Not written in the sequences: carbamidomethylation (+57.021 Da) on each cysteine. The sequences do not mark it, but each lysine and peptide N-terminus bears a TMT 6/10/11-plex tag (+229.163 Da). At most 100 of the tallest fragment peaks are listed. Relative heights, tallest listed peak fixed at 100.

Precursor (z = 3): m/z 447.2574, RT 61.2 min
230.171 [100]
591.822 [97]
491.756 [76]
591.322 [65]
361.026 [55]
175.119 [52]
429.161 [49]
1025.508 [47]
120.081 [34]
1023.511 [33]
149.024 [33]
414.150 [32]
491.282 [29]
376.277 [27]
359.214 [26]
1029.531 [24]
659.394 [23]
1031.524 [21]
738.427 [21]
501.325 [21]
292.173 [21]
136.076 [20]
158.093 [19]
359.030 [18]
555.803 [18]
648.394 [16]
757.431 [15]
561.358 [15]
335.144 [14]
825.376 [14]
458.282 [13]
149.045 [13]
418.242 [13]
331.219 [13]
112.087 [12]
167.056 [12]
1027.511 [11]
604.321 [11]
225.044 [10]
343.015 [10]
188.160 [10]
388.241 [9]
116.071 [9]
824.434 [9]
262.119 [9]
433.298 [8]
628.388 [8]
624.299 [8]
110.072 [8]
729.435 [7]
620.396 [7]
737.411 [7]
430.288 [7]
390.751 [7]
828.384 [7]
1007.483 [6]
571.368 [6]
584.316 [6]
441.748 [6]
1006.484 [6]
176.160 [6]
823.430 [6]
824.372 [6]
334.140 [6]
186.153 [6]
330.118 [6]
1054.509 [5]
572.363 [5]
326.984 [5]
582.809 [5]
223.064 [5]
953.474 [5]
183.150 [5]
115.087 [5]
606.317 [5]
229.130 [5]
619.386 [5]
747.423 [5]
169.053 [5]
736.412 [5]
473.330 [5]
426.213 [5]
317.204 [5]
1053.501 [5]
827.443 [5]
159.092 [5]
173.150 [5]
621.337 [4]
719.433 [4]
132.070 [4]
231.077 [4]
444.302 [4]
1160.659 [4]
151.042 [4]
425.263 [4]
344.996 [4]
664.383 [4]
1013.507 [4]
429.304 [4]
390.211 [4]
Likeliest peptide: EVLGEQGK, carrying a sodium ion in place of a proton (+21.982 Da) at an undetermined site (confidence 0.40); alternatively none of these (confidence 0.60)
Annotation: 376.277: y1 | 433.298: y2 | 561.358: y3 | 441.748: y6^2+ | 491.282: y7^2+ | 359.214: b1 | 458.282: b2 | 571.368: b3 | 628.388: b4 | 331.219: a1 | 430.288: a2 | 230.171: cleaved tag

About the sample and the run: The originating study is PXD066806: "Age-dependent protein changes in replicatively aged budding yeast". The sample under study is from Saccharomyces cerevisiae. The study asks which nuclear proteins change in abundance in the earliest stages of replicative aging in budding yeast. Nuclei from young daughter cells (about 0-2 generations) and moderately aged mother cells (about 6-7 generations) from mini-chemostat aging devices were compared by TMT proteomics, with 5 biological replicates per group multiplexed together. Sample details: strain: BY4743 (diploid); material: isolated nuclei. Proteolysis was carried out with trypsin. The instrument was Q Exactive.